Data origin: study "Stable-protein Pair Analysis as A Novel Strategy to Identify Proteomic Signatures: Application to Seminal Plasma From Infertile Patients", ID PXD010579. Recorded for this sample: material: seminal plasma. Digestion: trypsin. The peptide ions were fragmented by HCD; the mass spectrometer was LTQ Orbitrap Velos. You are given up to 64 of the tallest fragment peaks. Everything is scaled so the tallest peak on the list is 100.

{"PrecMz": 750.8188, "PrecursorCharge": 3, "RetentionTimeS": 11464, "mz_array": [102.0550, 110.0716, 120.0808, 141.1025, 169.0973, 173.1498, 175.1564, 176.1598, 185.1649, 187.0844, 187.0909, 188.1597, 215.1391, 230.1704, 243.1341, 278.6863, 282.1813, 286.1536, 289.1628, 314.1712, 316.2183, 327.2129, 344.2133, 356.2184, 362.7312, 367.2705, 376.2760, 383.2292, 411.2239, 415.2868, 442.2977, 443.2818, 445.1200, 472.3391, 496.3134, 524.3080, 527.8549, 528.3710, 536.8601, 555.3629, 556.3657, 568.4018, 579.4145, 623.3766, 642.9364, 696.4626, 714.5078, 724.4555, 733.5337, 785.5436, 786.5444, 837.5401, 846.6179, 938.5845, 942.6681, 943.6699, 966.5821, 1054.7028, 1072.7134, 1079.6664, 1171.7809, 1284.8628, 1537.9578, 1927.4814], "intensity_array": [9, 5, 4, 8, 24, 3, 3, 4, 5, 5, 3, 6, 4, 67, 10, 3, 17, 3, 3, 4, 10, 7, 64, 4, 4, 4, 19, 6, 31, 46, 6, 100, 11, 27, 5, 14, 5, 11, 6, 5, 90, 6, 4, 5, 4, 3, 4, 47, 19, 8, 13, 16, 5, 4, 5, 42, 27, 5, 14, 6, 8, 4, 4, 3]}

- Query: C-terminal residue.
  Lysine [K].

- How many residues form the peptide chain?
  Residue count: 14.

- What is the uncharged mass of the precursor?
  Taking the proton mass 1.00728 off the m/z and then multiplying by 3 gives 2249.435 Da.

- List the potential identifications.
  1. (+229.16)-NVIPALELVEPIK(+229.16)K(+229.16)	confident

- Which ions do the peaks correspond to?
  m/z 376.2760: y(1)
m/z 733.5337: y(2)
m/z 367.2705: y(2)^2+
m/z 846.6179: y(3)
m/z 943.6699: y(4)
m/z 472.3391: y(4)^2+
m/z 1072.7134: y(5)
m/z 536.8601: y(5)^2+
m/z 1171.7809: y(6)
m/z 1284.8628: y(7)
m/z 642.9364: y(7)^2+
m/z 344.2133: b(1)
m/z 443.2818: b(2)
m/z 556.3657: b(3)
m/z 724.4555: b(5)
m/z 837.5401: b(6)
m/z 966.5821: b(7)
m/z 1079.6664: b(8)
m/z 1054.7028: y(5)-H2O
m/z 527.8549: y(5)-H2O^2+
m/z 316.2183: a(1)
m/z 415.2868: a(2)
m/z 528.3710: a(3)
m/z 696.4626: a(5)
m/z 938.5845: a(7)
m/z 141.1025: internal PA-CO
m/z 169.0973: internal PA
m/z 215.1391: internal LE-CO
m/z 243.1341: internal LE
m/z 282.1813: internal IPA
m/z 314.1712: internal ALE
m/z 356.2184: internal LEL
m/z 411.2239: internal PALE
m/z 524.3080: internal PALEL
m/z 568.4018: internal PIK(+229.16)
m/z 623.3766: internal PALELV
m/z 102.0550: immonium E
m/z 230.1704: intact tag

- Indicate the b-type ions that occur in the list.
  b1, b2, b3, b5, b6, b7 and b8.

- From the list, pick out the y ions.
  y1, y2, y3, y4, y5, y6 and y7.